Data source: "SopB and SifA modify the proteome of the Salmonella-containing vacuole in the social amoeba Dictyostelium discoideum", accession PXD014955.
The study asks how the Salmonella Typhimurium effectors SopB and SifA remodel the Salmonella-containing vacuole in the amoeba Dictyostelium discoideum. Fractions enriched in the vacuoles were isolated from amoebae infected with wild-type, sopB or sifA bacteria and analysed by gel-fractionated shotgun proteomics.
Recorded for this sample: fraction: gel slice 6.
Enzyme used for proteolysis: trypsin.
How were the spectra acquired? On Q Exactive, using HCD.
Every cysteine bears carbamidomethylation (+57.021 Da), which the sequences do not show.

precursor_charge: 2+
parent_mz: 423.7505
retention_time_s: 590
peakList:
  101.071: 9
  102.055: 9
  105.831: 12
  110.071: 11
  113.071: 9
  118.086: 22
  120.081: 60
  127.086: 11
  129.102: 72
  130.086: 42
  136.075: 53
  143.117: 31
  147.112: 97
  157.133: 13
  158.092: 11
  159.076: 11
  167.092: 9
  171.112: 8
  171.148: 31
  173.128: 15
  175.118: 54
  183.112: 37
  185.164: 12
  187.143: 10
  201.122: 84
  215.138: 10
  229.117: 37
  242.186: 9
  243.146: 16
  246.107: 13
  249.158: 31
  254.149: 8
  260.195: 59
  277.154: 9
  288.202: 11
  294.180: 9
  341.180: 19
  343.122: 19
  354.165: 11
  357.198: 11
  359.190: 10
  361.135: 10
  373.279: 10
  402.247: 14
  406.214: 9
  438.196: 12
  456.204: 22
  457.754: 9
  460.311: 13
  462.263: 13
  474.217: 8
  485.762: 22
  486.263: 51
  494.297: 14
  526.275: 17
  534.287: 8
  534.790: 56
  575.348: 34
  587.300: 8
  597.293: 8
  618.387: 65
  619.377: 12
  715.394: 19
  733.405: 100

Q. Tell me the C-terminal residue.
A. Lysine, K.

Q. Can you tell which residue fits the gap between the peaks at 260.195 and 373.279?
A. The distance between the peaks is 113.084, which fits the residue mass of leucine or isoleucine (L/I), 113.084.

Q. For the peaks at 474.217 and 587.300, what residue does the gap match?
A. The residue matching the gap of 113.083 is leucine or isoleucine (L/I), residue mass 113.084.

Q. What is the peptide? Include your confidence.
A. IDSASLLK (0.99)

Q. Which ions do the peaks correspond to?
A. 147.11 y1 +K | 260.20 y2 +L | 373.28 y3 +L | 460.31 y4 +S | 733.41 y7 +DSA | 229.12 b2 +ID | 474.22 b5 +SAS | 587.30 b6 +L | 129.10 y1-H2O | 130.09 y1-NH3 | 242.19 y2-H2O | 715.39 y7-H2O | 456.20 b5-H2O | 201.12 a2 | 246.11 internal-SAS | 359.19 internal-SASL | 361.14 internal-DSAS

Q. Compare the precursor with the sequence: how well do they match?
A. Compared with the calculated m/z (423.7502), the error amounts to +0.7 ppm.

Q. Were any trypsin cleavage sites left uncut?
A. Count: 0.